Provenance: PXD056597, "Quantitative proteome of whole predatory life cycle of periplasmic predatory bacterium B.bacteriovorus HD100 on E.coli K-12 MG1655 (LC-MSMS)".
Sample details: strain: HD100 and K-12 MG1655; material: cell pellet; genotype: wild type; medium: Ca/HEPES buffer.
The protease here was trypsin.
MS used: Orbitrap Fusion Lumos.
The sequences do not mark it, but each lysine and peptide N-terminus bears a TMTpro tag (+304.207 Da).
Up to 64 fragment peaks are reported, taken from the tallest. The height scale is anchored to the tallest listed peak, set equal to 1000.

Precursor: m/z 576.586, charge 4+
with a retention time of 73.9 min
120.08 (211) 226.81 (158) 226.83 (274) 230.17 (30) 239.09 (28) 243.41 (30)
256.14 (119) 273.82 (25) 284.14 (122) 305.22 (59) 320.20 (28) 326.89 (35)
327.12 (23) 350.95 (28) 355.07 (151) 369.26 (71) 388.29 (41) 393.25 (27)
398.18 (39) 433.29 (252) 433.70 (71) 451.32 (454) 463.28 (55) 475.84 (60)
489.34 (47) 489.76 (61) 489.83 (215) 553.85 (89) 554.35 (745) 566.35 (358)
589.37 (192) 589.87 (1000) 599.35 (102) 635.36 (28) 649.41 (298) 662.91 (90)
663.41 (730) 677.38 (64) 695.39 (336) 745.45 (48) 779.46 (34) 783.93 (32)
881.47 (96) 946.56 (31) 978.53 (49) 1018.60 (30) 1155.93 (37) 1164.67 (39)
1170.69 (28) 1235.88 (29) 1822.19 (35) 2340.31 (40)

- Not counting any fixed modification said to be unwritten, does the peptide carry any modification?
  No, nothing to report.

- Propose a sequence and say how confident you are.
  KQIEAFPWEDK, confident, 99%

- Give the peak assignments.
  451.32 y1+, 566.35 y2+, 695.39 y3+, 881.47 y4+, 978.53 y5+, 489.76 y5++, 369.26 b1++, 433.29 b2++, 489.83 b3++, 554.35 b4++, 589.87 b5++, 663.41 b6++, 677.38 y3-H2O+, 256.14 internal PW-CO, 284.14 internal PW, 120.08 immonium F, 305.22 tag ion